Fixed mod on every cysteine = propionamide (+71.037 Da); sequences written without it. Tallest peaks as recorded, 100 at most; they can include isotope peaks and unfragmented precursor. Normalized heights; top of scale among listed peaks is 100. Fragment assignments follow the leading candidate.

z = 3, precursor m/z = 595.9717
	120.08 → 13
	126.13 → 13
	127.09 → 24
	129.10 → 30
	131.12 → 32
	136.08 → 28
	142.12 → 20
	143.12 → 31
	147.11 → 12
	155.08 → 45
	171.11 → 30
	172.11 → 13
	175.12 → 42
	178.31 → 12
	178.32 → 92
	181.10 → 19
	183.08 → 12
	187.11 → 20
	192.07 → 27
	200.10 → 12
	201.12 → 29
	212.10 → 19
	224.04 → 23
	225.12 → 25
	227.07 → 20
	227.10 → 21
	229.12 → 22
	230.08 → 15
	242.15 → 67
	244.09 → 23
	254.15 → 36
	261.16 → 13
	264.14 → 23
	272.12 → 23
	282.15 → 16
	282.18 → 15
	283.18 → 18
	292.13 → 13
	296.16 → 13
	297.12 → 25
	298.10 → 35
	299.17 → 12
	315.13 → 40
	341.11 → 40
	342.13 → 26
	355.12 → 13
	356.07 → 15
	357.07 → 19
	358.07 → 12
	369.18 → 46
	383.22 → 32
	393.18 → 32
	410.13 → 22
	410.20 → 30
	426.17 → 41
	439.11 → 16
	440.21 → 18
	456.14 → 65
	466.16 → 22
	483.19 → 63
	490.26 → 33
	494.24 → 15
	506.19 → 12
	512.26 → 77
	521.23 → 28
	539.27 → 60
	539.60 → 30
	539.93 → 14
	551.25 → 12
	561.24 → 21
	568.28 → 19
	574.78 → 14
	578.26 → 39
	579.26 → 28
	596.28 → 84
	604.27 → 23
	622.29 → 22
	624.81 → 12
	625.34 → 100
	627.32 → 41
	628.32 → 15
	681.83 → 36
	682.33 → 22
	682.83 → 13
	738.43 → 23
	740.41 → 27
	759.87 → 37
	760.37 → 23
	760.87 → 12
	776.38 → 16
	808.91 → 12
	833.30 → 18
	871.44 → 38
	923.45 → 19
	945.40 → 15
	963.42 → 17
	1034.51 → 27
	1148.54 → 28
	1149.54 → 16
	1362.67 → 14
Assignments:
147.11 → y1
261.16 → y2
490.26 → y4
627.32 → y5
740.41 → y6
871.44 → y7
1034.51 → y8
1148.54 → y9
574.78 → y9 2+
1362.67 → y11
681.83 → y11 2+
759.87 → y13 2+
539.27 → y14 3+
171.11 → b2
129.10 → y1-H2O
143.12 → a2
136.08 → imm(Y)
539.60 → y14 3+ isotope
628.32 → y5 isotope
682.33 → y11 2+ isotope
760.37 → y13 2+ isotope
760.87 → y13 2+ 2nd isotope
1149.54 → y9 isotope
Top hit: LGPGVDVNYMLHTQNK (confidence 0.99)
Chemical formula: C78H124N22O24S
Precursor error: +3.0 ppm
Backbone bonds with an ion: 11 of 15
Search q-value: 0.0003
Observed mass: 1784.893 Da
Stretches of unproven order: L1-G2, G4-V5, D6-V7, T13-Q14

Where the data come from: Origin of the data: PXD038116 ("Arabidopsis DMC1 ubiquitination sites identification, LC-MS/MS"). Sample conditions: organism: Arabidopsis thaliana; material: recombinant DMC1 protein purified from Escherichia coli; treatment: in vitro ubiquitination assay. The protein sample was treated with trypsin for digestion. Tandem mass spectra were obtained on Orbitrap Fusion Lumos.